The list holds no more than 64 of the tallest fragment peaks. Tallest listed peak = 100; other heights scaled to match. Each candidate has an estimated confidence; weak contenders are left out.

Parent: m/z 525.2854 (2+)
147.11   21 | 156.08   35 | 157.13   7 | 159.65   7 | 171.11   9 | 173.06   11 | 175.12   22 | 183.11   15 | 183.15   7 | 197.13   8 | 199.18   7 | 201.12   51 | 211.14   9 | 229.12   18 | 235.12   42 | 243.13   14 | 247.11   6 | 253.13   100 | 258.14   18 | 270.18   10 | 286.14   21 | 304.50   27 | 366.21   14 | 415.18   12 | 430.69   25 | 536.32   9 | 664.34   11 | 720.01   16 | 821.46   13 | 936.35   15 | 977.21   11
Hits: {"DGLEVAVLPH": 0.99}
Modifications: none | Molecular formula: C47H76N12O15 | Theoretical neutral mass: 1048.5553 Da | Error: +0.9 ppm | Bonds covered: 7 of 9 | Protein match: Protein RRP5 homolog (PDCD11, Q14690) | Organism: Homo sapiens | Neutral mass: 1048.556 Da | Cleavage: one end was not made by the enzyme
Peak labels:
147.11   21 = ? | 156.08   35 = y1 | 157.13   7 = ? | 159.65   7 = ? | 171.11   9 = ? | 173.06   11 = b2 | 175.12   22 = ? | 183.11   15 = ? | 183.15   7 = ? | 197.13   8 = ? | 199.18   7 = ? | 201.12   51 = ? | 211.14   9 = ? | 229.12   18 = ? | 235.12   42 = y2-H2O | 243.13   14 = ? | 247.11   6 = ? | 253.13   100 = y2 | 258.14   18 = a3 | 270.18   10 = internal VAV | 286.14   21 = b3 | 304.50   27 = ? | 366.21   14 = y3 | 415.18   12 = b4 | 430.69   25 = ? | 536.32   9 = y5 | 664.34   11 = ? | 720.01   16 = ? | 821.46   13 = ? | 936.35   15 = ? | 977.21   11 = ?

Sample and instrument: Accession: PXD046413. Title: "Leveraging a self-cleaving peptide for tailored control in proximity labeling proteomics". Sample origin: Homo sapiens. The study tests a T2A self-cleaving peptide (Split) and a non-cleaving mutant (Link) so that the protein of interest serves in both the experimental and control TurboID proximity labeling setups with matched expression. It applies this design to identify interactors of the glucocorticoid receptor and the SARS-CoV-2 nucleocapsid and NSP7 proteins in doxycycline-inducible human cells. Proteins were cut into peptides with trypsin. The instrument was Q Exactive HF. Processing: isotope clusters collapsed and converted to charge 1; other peaks left as measured.